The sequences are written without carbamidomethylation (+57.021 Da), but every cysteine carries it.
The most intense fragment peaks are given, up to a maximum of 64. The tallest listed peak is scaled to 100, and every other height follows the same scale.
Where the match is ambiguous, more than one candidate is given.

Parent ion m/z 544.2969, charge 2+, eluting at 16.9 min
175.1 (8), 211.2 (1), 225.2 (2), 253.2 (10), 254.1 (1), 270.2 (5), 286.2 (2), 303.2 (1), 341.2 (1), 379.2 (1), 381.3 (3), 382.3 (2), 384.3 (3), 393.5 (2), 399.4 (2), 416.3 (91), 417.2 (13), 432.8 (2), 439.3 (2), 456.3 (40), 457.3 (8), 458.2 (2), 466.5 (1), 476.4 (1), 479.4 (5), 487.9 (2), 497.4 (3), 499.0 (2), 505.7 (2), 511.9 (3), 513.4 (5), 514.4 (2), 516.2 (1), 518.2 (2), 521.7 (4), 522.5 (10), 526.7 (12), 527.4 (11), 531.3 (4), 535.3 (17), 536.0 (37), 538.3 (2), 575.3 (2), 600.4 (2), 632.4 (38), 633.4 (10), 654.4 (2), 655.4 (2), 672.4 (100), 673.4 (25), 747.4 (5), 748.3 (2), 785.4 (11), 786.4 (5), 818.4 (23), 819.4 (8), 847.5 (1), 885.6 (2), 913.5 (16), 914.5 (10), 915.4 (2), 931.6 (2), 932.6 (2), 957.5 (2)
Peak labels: 175.1 is y1 +R | 303.2 is y2 +Q | 416.3 is y3 +L | 531.3 is y4 +D | 632.4 is y5 +T | 747.4 is y6 +D | 818.4 is y7 +A | 487.9 is y8^2+ +R | 270.2 is b2 +LR | 456.3 is b4 +AD | 672.4 is b6 +TD | 785.4 is b7 +L | 913.5 is b8 +Q | 513.4 is y4-H2O | 253.2 is b2-NH3 | 439.3 is b4-NH3 | 654.4 is b6-H2O | 535.3 is prec-H2O^2+ | 417.2 is y3 isotope | 457.3 is b4 isotope | 633.4 is y5 isotope | 673.4 is b6 isotope | 748.3 is y6 isotope | 786.4 is b7 isotope | 819.4 is y7 isotope | 914.5 is b8 isotope
Sequences that fit:
1. LRADTDLQR 0.99
Mods: none | Elemental formula: C44H78N16O16 | Monoisotopic mass: 1086.5782 Da | Matched intensity: 77% | Backbone bonds with an ion: 8 of 8 | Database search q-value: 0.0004 | Measured neutral mass: 1086.579 Da

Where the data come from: Sample details: run type: standard; material: synthetic tryptic peptide pool. Spectra from Orbitrap Fusion ETD, fragmentation method CID. The fragment scans are low resolution (about ±0.5 m/z). Sample: chemically synthesised peptides.